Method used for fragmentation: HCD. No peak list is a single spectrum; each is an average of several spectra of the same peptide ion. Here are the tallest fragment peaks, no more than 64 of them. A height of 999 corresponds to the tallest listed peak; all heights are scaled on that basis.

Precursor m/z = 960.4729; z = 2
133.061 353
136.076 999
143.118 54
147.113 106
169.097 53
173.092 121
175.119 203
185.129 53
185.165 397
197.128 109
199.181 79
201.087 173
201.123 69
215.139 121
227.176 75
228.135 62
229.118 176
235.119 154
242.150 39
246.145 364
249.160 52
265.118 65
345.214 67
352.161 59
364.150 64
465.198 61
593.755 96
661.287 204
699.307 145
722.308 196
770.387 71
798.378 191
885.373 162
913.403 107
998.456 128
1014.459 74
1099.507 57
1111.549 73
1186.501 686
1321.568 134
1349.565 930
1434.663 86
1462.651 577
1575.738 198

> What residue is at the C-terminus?
N, asparagine.

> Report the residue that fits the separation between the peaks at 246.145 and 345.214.
The residue matching the gap of 99.069 is valine (V), residue mass 99.068.

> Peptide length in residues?
17 residues long.

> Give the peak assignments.
y1+ +N (133.061), y2+ +L (246.145), y3+ +V (345.214), b2+ +AE (201.087), b3+ +Y (364.150), b4+ +T (465.198), b6+ +PH (699.307), b7+ +V (798.378), b8+ +D (913.403), b9+ +T (1014.459), b11+ +GD (1186.501), b11++ (593.755), b12+ +Y (1349.565), b13+ +I (1462.651), b14+ +I (1575.738), y2-H2O+ (228.135), y2-NH3+ (229.118), y14-NH3++ (770.387), a2+ (173.092), a12+ (1321.568), a13+ (1434.663), int. II-CO (199.181), int. II (227.176), int. PH (235.119), int. YT (265.118), int. HVD (352.161), immonium Y (136.076)

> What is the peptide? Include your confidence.
AEYTPHVDTGDYIIVLN
Match probability: 0.99
Next best: none found